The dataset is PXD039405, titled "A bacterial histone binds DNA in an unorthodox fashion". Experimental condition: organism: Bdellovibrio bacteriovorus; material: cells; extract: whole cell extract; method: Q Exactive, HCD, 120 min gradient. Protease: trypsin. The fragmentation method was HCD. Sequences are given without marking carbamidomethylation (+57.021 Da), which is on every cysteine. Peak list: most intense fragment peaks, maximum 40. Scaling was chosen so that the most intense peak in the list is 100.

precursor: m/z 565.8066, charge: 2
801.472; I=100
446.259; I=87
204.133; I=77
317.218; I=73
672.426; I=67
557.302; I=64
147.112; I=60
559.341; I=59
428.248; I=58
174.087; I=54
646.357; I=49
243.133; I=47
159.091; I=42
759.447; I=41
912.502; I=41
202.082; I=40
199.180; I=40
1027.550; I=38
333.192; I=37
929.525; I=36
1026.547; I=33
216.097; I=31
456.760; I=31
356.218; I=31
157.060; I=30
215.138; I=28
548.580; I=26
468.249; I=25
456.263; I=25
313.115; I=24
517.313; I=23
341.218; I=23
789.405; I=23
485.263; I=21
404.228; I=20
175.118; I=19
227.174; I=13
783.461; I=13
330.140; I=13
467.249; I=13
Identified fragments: y7 at 801.472, y4 at 446.259, y2 at 204.133, y3 at 317.218, y6 at 672.426, y1 at 147.112, y5 at 559.341, y4-H2O at 428.248, a2 at 174.087, EL internal at 243.133, y8-NH3 at 912.502, b2 at 202.082, LI-CO internal at 199.180, y8 at 929.525, SQ internal at 216.097, ELI internal at 356.218, EL-CO internal at 215.138, y8-H2O++ at 456.263, b3-NH3 at 313.115, ELIE internal at 485.263, LI internal at 227.174, y7-H2O at 783.461, b3 at 330.140
Peptide matches:
  NSQELIELGK: high
Formula: C48H83N13O18; Monoisotopic mass: 1129.5979 Da; Error: +0.7 ppm; Share of listed intensity explained: 66%; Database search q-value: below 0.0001; From protein: Maltose/maltodextrin transport permease-like protein (B9G79_12605, A0A1Z3NA65); Order taken from the database: N1-S2